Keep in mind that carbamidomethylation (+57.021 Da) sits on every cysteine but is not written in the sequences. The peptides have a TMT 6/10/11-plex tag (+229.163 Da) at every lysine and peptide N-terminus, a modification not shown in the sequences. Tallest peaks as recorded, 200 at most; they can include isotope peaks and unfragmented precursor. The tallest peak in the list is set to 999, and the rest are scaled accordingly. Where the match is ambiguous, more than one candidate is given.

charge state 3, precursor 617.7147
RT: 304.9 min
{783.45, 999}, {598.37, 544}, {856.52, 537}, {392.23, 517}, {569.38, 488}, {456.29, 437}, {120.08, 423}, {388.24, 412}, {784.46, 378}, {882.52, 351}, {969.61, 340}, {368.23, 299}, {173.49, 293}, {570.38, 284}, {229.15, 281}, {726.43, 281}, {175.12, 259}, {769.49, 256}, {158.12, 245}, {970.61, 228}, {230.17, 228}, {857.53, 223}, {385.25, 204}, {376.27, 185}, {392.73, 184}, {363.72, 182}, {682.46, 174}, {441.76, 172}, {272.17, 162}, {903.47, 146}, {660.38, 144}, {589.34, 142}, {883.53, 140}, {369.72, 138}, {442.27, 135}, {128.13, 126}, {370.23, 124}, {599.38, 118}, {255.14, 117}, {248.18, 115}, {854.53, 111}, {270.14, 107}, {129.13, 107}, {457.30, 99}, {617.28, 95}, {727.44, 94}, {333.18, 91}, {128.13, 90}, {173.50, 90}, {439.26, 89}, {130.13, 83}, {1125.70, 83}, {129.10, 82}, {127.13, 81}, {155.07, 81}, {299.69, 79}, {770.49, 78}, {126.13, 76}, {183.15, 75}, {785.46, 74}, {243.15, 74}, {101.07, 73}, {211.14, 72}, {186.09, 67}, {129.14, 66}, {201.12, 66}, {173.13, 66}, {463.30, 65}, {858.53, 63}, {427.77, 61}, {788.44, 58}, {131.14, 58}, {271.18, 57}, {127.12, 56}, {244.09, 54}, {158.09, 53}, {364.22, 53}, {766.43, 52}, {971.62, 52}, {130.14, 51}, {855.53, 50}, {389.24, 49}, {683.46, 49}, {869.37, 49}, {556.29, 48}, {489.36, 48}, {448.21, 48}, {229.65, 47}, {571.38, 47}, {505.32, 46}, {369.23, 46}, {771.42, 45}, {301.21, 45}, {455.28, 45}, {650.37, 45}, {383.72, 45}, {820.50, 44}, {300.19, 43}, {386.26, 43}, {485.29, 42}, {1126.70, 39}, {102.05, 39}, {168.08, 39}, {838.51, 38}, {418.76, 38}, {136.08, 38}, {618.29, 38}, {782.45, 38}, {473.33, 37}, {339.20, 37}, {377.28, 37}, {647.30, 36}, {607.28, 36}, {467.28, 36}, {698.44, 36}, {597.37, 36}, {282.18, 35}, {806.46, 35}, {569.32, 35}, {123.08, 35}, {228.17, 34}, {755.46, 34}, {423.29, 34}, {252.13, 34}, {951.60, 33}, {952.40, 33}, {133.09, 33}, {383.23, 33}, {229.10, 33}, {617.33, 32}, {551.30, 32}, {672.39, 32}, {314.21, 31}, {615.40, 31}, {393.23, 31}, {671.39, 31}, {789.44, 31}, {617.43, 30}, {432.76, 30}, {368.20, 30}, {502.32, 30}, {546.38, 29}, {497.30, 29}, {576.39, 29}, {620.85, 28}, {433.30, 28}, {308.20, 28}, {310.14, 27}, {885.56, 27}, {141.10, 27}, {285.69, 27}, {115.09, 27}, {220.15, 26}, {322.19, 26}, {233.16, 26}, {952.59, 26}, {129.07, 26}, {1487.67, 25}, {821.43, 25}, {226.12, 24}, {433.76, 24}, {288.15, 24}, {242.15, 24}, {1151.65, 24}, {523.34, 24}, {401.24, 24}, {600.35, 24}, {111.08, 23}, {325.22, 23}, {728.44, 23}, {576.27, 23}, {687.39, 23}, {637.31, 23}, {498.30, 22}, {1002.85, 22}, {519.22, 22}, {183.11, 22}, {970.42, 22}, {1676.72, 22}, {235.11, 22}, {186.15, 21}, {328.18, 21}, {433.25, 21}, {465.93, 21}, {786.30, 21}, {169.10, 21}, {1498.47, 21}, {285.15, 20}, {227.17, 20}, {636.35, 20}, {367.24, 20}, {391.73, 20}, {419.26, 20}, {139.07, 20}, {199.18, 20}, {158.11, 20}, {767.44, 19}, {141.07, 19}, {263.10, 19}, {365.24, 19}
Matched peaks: 101.07 = immonium Q, 126.13 = reporter, 127.12 = reporter, 127.13 = reporter, 128.13 = reporter, 128.13 = reporter, 129.13 = reporter, 129.14 = reporter, 130.13 = reporter, 130.14 = reporter, 131.14 = reporter, 141.10 = int(AP-CO), 158.09 = y1-NH3, 169.10 = int(AP), 173.13 = int(LS-CO), 175.12 = y1, 183.11 = int(LS-H2O), 183.15 = int(PL-CO), 186.09 = int(QG), 199.18 = int(LL-CO), 201.12 = int(LS), 211.14 = int(PL), 227.17 = int(LL), 230.17 = intact tag, 242.15 = int(LQ), 270.14 = int(LSS-H2O), 271.18 = y2-NH3, 282.18 = int(LAP), 285.15 = int(QGV), 288.15 = int(LSS), 300.19 = int(VLS), 301.21 = b1, 314.21 = int(SLL), 339.20 = int(PLQ), 367.24 = y3-H2O, 368.23 = y3-NH3, 369.23 = y3-NH3 isotope, 385.25 = y3, 386.26 = y3 isotope, 388.24 = b2, 389.24 = b2 isotope, 401.24 = int(LSSL), 439.26 = y4-NH3, 456.29 = y4, 457.30 = y4 isotope, 467.28 = b3-H2O, 485.29 = b3, 569.38 = y5, 570.38 = a4, 571.38 = a4 isotope, 598.37 = b4, 599.38 = b4 isotope, 682.46 = y6, 683.46 = y6 isotope, 698.44 = a5, 726.43 = b5, 727.44 = b5 isotope, 728.44 = b5 2nd isotope, 755.46 = a6, 766.43 = b6-NH3, 767.44 = b6-NH3 isotope, 769.49 = y7, 770.49 = y7 isotope, 783.45 = b6, 784.46 = b6 isotope, 785.46 = b6 2nd isotope, 838.51 = y8-H2O, 854.53 = a7, 855.53 = a7 isotope, 856.52 = y8, 857.53 = y8 isotope, 858.53 = y8 2nd isotope, 882.52 = b7, 883.53 = b7 isotope, 951.60 = y9-H2O, 952.59 = y9-H2O isotope, 969.61 = y9, 970.61 = y9 isotope, 971.62 = y9 2nd isotope, 1125.70 = y11, 1126.70 = y11 isotope, 1151.65 = b10-H2O
Sequence: ASPLQGVLSSLLAPLR
Probability: 99%
Close rivals: -
Mods: only the fixed ones
Calculated monoisotopic mass: 1850.1192 Da
Explained intensity: 59%
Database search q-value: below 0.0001
Observed mass: 1850.122 Da

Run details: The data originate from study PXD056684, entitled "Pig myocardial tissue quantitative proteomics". The sample was taken from Sus scrofa domesticus. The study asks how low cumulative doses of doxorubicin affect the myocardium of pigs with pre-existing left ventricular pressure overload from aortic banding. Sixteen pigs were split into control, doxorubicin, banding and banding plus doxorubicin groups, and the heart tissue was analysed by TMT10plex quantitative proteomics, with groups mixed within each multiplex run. The sample: strain: Large White; material: myocardial tissue. Digested with trypsin. Run on Orbitrap Fusion, fragmented with HCD.